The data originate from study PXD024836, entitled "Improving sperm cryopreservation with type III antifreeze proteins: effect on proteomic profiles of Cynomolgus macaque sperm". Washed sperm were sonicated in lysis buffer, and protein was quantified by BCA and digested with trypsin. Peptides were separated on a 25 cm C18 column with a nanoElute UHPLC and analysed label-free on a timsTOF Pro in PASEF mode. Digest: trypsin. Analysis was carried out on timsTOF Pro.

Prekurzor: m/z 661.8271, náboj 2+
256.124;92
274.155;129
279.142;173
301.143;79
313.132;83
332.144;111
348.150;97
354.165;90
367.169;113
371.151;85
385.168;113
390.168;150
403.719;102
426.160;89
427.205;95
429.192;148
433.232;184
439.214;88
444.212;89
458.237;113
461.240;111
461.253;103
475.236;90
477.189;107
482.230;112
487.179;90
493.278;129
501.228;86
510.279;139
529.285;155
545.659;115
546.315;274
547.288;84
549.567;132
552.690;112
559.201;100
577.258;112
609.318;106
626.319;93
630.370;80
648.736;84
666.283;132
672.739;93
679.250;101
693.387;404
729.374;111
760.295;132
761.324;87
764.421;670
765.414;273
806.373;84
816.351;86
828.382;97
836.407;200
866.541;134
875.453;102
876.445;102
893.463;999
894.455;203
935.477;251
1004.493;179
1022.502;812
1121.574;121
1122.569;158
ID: SNVEEAFINTAK
Est. probability: 99%
Formula: C57H91N15O21
Calculated mass: 1321.6514 Da
Share of listed intensity explained: 45%
Cleavages seen: 7 of 11
Observed mass: 1321.640 Da
Cleavage: one end was not made by the enzyme
Fragment assignments:
256.124;92 [none]
274.155;129 [none]
279.142;173 [none]
301.143;79 [b3]
313.132;83 [none]
332.144;111 [none]
348.150;97 [int. EAF]
354.165;90 [none]
367.169;113 [none]
371.151;85 [none]
385.168;113 [none]
390.168;150 [none]
403.719;102 [none]
426.160;89 [none]
427.205;95 [none]
429.192;148 [int. VEEA]
433.232;184 [y4]
439.214;88 [none]
444.212;89 [none]
458.237;113 [none]
461.240;111 [none]
461.253;103 [none]
475.236;90 [none]
477.189;107 [int. EEAF]
482.230;112 [none]
487.179;90 [none]
493.278;129 [none]
501.228;86 [none]
510.279;139 [none]
529.285;155 [y5-NH3]
545.659;115 [none]
546.315;274 [y5]
547.288;84 [none]
549.567;132 [none]
552.690;112 [none]
559.201;100 [none]
577.258;112 [none]
609.318;106 [none]
626.319;93 [none]
630.370;80 [none]
648.736;84 [none]
666.283;132 [none]
672.739;93 [none]
679.250;101 [none]
693.387;404 [y6]
729.374;111 [none]
760.295;132 [none]
761.324;87 [none]
764.421;670 [y7]
765.414;273 [none]
806.373;84 [none]
816.351;86 [none]
828.382;97 [none]
836.407;200 [none]
866.541;134 [none]
875.453;102 [y8-H2O]
876.445;102 [y8-NH3]
893.463;999 [y8]
894.455;203 [none]
935.477;251 [none]
1004.493;179 [y9-H2O]
1022.502;812 [y9]
1121.574;121 [y10]
1122.569;158 [y10 M+1]